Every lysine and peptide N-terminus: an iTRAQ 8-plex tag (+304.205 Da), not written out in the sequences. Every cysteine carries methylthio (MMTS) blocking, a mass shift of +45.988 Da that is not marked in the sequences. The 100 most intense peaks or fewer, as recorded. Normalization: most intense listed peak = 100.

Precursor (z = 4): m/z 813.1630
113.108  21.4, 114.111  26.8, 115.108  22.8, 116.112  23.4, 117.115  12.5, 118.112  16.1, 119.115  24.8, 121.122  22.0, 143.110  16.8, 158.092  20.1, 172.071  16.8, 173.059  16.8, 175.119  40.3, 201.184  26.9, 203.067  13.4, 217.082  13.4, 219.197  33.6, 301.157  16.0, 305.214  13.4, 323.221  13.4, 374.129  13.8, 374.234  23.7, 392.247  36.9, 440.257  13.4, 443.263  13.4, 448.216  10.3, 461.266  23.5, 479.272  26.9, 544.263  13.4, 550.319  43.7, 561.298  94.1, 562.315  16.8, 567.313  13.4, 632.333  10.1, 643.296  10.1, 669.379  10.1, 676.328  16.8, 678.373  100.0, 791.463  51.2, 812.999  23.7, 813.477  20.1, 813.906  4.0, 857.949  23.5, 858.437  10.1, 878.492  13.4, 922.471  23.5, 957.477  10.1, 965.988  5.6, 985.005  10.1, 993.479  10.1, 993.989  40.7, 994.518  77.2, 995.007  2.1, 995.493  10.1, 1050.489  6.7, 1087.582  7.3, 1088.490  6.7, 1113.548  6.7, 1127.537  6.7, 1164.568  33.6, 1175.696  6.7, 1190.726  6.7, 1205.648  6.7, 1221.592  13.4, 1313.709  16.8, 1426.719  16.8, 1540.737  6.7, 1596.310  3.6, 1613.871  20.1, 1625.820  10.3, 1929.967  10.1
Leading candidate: SSAQLSDGNVGSGATGSRPEGLAAVDIGSER (almost certain, 99%)
Mass error: +1.6 ppm
Intensity explained: 61%
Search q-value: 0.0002
Protein match: Zinc finger protein 185 (ZNF185, O15231)
Position in protein: 341-371
Labelled peaks: 113.108 reporter | 114.111 reporter | 115.108 reporter | 116.112 reporter | 117.115 reporter | 118.112 reporter | 119.115 reporter | 121.122 reporter | 158.092 y1-NH3 | 172.071 internal-GN | 175.119 y1 | 203.067 internal-SD | 217.082 internal-SE | 305.214 intact tag | 374.129 internal-SDGN | 392.247 b1 | 448.216 y4 | 461.266 b2-H2O | 479.272 b2 | 544.263 y5-NH3 | 550.319 b3 | 561.298 y5 | 676.328 y6 | 678.373 b4 | 791.463 b5 | 857.949 y17++ | 878.492 b6 | 985.005 y21-H2O++ | 993.989 y21++ | 1087.582 y11 | 1164.568 b9 | 1221.592 y26-NH3++ | 1929.967 y20

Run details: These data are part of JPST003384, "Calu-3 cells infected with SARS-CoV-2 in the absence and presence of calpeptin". Sample organism: Homo sapiens. Sample conditions: strain: Calu-3; material: cells. Digest: trypsin. Note that the instrument was TripleTOF 5600.